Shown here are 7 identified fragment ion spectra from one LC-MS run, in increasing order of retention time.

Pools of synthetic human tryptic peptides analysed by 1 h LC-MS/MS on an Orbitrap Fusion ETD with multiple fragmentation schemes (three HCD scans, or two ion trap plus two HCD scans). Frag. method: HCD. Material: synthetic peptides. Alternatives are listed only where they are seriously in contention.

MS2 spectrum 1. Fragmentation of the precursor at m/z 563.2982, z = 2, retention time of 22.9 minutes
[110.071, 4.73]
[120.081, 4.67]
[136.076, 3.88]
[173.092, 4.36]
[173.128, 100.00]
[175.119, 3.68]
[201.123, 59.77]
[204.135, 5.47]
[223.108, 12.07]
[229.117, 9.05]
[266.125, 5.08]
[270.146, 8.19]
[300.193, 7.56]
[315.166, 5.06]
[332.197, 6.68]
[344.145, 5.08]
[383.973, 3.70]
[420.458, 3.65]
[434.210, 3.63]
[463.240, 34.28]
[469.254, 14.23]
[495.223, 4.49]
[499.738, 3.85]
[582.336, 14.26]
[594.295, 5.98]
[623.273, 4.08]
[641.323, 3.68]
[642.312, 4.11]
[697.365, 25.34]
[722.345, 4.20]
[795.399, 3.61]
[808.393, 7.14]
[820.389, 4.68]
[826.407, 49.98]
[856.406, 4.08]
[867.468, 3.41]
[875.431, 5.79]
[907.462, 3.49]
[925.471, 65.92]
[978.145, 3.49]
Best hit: SIVEDIHQGK (99%)
Calculated mass: 1124.5826 Da; Share of listed intensity explained: 81%; Neutral mass: 1124.582 Da
Matched peaks:
- 204.135: y2
- 332.197: y3
- 469.254: y4
- 582.336: y5
- 697.365: y6
- 826.407: y7
- 925.471: y8
- 463.240: y8(2+)
- 201.123: b2
- 300.193: b3
- 315.166: y3-NH3
- 808.393: y7-H2O
- 907.462: y8-H2O
- 173.128: a2
- 229.117: int. VE
- 266.125: int. HQ
- 344.145: int. VED
- 495.223: int. EDIH
- 110.071: immonium H

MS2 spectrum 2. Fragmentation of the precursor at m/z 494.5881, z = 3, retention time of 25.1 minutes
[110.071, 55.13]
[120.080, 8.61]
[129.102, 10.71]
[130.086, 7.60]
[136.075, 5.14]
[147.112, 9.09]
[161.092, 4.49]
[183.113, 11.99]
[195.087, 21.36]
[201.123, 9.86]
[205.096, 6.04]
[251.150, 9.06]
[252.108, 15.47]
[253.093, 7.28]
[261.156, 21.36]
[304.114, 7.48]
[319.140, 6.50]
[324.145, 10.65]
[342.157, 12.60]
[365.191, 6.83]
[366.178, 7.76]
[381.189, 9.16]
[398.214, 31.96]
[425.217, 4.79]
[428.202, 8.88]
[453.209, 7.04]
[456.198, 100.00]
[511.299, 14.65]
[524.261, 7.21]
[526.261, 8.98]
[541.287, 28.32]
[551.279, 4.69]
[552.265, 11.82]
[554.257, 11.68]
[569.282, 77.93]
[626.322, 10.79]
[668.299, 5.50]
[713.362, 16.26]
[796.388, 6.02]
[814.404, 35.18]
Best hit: HGFNLVTSDIHNK (99%)
Calculated mass: 1480.7423 Da; Share of listed intensity explained: 89%; Neutral mass: 1480.742 Da
Matched peaks:
- 147.112: y1
- 261.156: y2
- 398.214: y3
- 511.299: y4
- 626.322: y5
- 713.362: y6
- 814.404: y7
- 195.087: b2
- 342.157: b3
- 456.198: b4
- 569.282: b5
- 129.102: y1-H2O
- 130.086: y1-NH3
- 381.189: y3-NH3
- 796.388: y7-H2O
- 324.145: b3-H2O
- 428.202: a4
- 541.287: a5
- 183.113: int. VT-H2O
- 201.123: int. VT
- 205.096: int. GF
- 251.150: int. IH
- 252.108: int. HN
- 304.114: int. TSD
- 319.140: int. GFN
- 365.191: int. IHN
- 366.178: int. DIH
- 453.209: int. SDIH
- 110.071: immonium H
- 120.080: immonium F

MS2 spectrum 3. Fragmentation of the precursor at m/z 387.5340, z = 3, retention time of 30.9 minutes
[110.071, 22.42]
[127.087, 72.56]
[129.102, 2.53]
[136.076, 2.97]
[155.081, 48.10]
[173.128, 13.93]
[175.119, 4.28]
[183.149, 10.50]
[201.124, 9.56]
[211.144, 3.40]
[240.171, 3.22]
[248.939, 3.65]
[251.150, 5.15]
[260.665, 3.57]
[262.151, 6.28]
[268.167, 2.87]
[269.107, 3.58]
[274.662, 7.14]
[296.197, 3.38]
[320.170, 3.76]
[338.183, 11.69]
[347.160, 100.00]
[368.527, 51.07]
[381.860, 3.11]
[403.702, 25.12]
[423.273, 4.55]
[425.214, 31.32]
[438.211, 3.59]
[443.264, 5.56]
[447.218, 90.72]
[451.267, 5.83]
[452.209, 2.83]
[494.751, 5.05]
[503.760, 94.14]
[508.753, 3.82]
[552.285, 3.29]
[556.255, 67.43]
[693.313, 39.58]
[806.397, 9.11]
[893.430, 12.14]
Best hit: GPISLHMYSR (99%)
Calculated mass: 1159.5808 Da; Share of listed intensity explained: 95%; Neutral mass: 1159.580 Da
Matched peaks:
- 175.119: y1
- 262.151: y2
- 425.214: y3
- 556.255: y4
- 693.313: y5
- 347.160: y5(2+)
- 806.397: y6
- 403.702: y6(2+)
- 893.430: y7
- 447.218: y7(2+)
- 503.760: y8(2+)
- 552.285: y9(2+)
- 368.527: y9(3+)
- 155.081: b2
- 268.167: b3
- 438.211: y7-H2O(2+)
- 494.751: y8-H2O(2+)
- 127.087: a2
- 240.171: a3
- 381.860: precursor-NH3(3+)
- 173.128: int. IS-CO
- 183.149: int. PI-CO
- 201.124: int. IS
- 211.144: int. PI
- 251.150: int. LH
- 269.107: int. HM
- 320.170: int. SLH-H2O
- 338.183: int. SLH
- 451.267: int. ISLH
- 110.071: immonium H
- 136.076: immonium Y

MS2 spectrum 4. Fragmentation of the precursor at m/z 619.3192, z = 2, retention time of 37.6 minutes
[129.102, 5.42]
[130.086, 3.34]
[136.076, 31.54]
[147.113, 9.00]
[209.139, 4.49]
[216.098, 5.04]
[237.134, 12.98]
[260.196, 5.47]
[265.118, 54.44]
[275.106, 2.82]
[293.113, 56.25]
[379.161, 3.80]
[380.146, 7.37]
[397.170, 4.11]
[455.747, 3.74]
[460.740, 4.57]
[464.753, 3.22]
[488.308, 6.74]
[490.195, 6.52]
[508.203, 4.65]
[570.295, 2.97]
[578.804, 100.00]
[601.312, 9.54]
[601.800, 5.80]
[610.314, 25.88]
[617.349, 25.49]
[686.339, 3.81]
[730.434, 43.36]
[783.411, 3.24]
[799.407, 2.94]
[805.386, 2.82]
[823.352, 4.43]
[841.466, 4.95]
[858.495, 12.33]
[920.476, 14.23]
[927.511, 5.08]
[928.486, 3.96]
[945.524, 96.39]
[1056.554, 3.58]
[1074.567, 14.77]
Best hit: YESQIEDLIK (99%)
Calculated mass: 1236.6238 Da; Share of listed intensity explained: 69%; Neutral mass: 1236.624 Da
Matched peaks:
- 147.113: y1
- 260.196: y2
- 488.308: y4
- 617.349: y5
- 730.434: y6
- 858.495: y7
- 945.524: y8
- 1074.567: y9
- 293.113: b2
- 380.146: b3
- 508.203: b4
- 129.102: y1-H2O
- 130.086: y1-NH3
- 841.466: y7-NH3
- 927.511: y8-H2O
- 464.753: y8-NH3(2+)
- 1056.554: y9-H2O
- 490.195: b4-H2O
- 265.118: a2
- 610.314: precursor-H2O(2+)
- 216.098: int. SQ
- 136.076: immonium Y

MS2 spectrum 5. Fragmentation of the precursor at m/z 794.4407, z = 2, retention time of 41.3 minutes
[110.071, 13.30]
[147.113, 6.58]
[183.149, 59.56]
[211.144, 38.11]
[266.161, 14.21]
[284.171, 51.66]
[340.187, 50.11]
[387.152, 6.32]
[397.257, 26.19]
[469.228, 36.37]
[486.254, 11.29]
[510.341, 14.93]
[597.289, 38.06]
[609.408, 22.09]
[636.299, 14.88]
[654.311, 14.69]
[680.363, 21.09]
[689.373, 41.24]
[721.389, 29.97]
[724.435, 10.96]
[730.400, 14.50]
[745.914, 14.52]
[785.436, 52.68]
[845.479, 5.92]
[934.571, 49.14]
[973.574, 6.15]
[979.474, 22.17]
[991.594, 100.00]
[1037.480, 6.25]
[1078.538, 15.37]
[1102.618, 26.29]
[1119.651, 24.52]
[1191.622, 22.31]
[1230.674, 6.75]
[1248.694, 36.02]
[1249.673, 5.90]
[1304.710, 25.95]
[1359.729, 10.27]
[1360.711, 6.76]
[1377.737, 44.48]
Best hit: PIEEQGPLDVIIHK (99%)
Calculated mass: 1586.8668 Da; Share of listed intensity explained: 96%; Neutral mass: 1586.867 Da
Matched peaks:
- 147.113: y1
- 284.171: y2
- 397.257: y3
- 510.341: y4
- 609.408: y5
- 724.435: y6
- 934.571: y8
- 991.594: y9
- 1119.651: y10
- 1248.694: y11
- 1377.737: y12
- 689.373: y12(2+)
- 745.914: y13(2+)
- 211.144: b2
- 340.187: b3
- 469.228: b4
- 597.289: b5
- 654.311: b6
- 979.474: b9
- 1078.538: b10
- 1191.622: b11
- 1304.710: b12
- 721.389: b13(2+)
- 266.161: y2-H2O
- 973.574: y9-H2O
- 1102.618: y10-NH3
- 1230.674: y11-H2O
- 1359.729: y12-H2O
- 1360.711: y12-NH3
- 680.363: y12-H2O(2+)
- 636.299: b6-H2O
- 183.149: a2
- 785.436: precursor-H2O(2+)
- 387.152: int. EEQ
- 110.071: immonium H

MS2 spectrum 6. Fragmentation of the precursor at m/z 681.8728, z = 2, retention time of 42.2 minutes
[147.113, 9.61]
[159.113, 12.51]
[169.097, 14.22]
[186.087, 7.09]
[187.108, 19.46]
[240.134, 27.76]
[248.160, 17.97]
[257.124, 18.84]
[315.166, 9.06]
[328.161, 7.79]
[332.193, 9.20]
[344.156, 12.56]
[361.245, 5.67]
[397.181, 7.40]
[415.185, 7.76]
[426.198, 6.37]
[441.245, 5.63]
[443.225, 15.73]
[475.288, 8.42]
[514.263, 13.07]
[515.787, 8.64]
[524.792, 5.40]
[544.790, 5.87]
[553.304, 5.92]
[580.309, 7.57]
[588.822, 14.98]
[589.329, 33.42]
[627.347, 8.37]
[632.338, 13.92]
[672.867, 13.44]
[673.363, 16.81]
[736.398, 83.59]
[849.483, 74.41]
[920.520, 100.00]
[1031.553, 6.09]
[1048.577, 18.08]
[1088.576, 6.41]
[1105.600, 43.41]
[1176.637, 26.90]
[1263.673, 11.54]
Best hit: VSAGQALFNNLTK (99%)
Calculated mass: 1361.7303 Da; Share of listed intensity explained: 96%; Neutral mass: 1361.731 Da
Matched peaks:
- 147.113: y1
- 248.160: y2
- 361.245: y3
- 475.288: y4
- 589.329: y5
- 736.398: y6
- 849.483: y7
- 920.520: y8
- 1048.577: y9
- 524.792: y9(2+)
- 1105.600: y10
- 553.304: y10(2+)
- 1176.637: y11
- 588.822: y11(2+)
- 1263.673: y12
- 632.338: y12(2+)
- 187.108: b2
- 315.166: b4
- 443.225: b5
- 514.263: b6
- 627.347: b7
- 1031.553: y9-NH3
- 515.787: y9-H2O(2+)
- 1088.576: y10-NH3
- 544.790: y10-NH3(2+)
- 580.309: y11-NH3(2+)
- 169.097: b2-H2O
- 240.134: b3-H2O
- 426.198: b5-NH3
- 159.113: a2
- 672.867: precursor-H2O(2+)
- 673.363: precursor-NH3(2+)
- 186.087: int. GQ
- 257.124: int. AGQ
- 328.161: int. AGQA
- 344.156: int. SAGQ

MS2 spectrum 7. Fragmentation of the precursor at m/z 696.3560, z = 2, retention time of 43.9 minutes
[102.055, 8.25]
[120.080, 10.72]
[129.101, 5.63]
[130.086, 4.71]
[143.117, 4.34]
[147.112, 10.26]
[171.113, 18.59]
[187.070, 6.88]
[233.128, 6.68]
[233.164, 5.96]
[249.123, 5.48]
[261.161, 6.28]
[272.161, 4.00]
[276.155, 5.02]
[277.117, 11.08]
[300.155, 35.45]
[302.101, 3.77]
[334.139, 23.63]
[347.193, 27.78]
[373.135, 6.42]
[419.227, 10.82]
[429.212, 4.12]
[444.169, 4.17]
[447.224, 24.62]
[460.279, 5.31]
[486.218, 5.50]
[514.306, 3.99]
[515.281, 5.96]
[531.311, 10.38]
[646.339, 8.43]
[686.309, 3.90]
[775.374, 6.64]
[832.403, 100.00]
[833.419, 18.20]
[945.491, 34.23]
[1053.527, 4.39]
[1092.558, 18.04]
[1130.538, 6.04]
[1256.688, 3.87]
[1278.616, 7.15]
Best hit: LGEFLGEDAIAEK (99%)
Calculated mass: 1390.6980 Da; Share of listed intensity explained: 87%; Neutral mass: 1390.697 Da
Matched peaks:
- 147.112: y1
- 276.155: y2
- 347.193: y3
- 460.279: y4
- 531.311: y5
- 646.339: y6
- 775.374: y7
- 832.403: y8
- 945.491: y9
- 1092.558: y10
- 1278.616: y12
- 171.113: b2
- 300.155: b3
- 447.224: b4
- 129.101: y1-H2O
- 130.086: y1-NH3
- 429.212: b4-H2O
- 143.117: a2
- 272.161: a3
- 419.227: a4
- 187.070: int. GE
- 233.164: int. FL-CO
- 249.123: int. EF-CO
- 261.161: int. FL
- 277.117: int. EF
- 334.139: int. GEF
- 373.135: int. GEDA
- 102.055: immonium E
- 120.080: immonium F